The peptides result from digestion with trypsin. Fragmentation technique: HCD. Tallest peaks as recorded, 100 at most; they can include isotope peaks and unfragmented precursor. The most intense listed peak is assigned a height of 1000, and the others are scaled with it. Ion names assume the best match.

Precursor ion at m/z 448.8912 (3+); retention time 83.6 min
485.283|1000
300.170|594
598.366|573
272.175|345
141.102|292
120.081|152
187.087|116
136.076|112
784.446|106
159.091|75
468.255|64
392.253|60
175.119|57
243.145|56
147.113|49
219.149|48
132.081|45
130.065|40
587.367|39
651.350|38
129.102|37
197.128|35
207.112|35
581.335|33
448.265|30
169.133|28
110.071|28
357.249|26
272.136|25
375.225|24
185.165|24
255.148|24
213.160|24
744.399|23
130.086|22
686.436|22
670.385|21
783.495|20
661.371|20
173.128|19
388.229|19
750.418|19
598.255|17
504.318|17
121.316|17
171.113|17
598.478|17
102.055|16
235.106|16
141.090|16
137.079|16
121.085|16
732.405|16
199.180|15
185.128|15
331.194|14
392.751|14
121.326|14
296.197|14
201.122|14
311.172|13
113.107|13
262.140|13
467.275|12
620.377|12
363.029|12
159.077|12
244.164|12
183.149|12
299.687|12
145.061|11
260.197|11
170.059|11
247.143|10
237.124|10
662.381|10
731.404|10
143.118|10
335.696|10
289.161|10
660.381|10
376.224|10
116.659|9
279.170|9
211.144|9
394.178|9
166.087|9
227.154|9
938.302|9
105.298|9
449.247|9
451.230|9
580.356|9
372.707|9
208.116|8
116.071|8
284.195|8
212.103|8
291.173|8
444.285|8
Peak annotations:
- y1 +K, 147.113
- y2 +P, 244.164
- y3 +S, 331.194
- y4 +I, 444.285
- y5 +H, 581.335
- y5++, 291.173
- y6 +Y, 744.399
- y6++, 372.707
- y1-H2O, 129.102
- y1-NH3, 130.086
- a2, 145.061
- Imm-E, 102.055
- Imm-H, 110.071
- Imm-Y, 136.076
- Imm-W, 159.091
- Imm-Y isotope, 137.079
Shortlist:
- DGEWLYHISPK (confidence 90%)
Formula: C63H89N15O18; Calculated monoisotopic mass: 1343.6510 Da; Backbone bonds with an ion: 6 of 10; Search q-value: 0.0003
Likely also present: FVM[+15.9949]FPIK (2+), giving b2 247.143, y2 260.197, y3 357.249, b3 394.178, y4 504.318, y5 651.350, y6 750.418